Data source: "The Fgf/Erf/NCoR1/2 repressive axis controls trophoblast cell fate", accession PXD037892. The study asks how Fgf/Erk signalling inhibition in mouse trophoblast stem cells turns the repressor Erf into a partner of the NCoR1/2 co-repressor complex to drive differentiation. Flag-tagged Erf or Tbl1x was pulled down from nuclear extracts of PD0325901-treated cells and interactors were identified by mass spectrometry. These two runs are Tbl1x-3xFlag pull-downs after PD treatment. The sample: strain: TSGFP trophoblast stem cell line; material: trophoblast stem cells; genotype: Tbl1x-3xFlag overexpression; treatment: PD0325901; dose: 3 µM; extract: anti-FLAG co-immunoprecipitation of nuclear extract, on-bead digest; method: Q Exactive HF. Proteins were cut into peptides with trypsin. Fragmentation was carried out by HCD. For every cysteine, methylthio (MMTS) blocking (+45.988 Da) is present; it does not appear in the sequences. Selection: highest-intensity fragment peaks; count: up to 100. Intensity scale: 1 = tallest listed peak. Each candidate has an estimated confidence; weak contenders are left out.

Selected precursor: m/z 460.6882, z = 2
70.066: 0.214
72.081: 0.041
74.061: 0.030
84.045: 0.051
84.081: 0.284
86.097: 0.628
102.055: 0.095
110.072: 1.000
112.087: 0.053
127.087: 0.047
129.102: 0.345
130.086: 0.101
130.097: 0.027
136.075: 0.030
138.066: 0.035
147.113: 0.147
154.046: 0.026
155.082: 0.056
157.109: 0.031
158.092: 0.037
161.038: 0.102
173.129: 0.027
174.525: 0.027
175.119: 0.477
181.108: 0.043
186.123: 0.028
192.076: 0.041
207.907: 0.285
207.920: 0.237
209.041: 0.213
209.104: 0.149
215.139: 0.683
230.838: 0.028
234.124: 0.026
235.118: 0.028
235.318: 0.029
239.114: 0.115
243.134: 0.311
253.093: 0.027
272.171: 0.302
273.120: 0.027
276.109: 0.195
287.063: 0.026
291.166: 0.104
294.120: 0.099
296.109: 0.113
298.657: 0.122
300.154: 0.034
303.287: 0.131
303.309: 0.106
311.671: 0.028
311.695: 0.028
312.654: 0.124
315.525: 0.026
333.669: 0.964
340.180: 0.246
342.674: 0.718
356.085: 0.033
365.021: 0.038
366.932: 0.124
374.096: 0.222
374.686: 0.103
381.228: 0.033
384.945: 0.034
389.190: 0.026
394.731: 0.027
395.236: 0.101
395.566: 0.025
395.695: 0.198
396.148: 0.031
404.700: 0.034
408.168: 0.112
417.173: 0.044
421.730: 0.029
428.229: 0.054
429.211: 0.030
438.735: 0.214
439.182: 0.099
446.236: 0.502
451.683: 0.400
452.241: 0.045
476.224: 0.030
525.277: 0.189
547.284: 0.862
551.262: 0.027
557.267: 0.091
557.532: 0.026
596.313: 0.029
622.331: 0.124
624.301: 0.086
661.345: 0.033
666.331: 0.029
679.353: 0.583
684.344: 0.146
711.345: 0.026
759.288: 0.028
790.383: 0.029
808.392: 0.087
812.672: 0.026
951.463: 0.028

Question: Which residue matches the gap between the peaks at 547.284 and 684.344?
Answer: Peak-to-peak difference 137.060; matches histidine (H), residue mass 137.059.

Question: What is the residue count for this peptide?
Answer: It contains 8 residues.

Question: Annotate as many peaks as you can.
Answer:
- 72.081: imm. V
- 74.061: imm. T
- 110.072: imm. H
- 112.087: imm. R-NH3
- 157.109: y1-H2O
- 158.092: y1-NH3
- 175.119: y1
- 209.041: a2
- 239.114: HT internal
- 273.120: y2-NH3
- 287.063: CH internal
- 333.669: y6-H2O²⁺
- 342.674: y6²⁺
- 356.085: b3-H2O
- 374.096: b3
- 408.168: y7-H2O²⁺
- 417.173: y7²⁺
- 428.229: y4-H2O
- 429.211: y4-NH3
- 446.236: y4
- 451.683: p-H2O²⁺
- 547.284: y5
- 666.331: y6-H2O
- 684.344: y6

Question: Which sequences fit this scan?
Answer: SCHTGVDR
Certainty: near certain
Alternatives: none found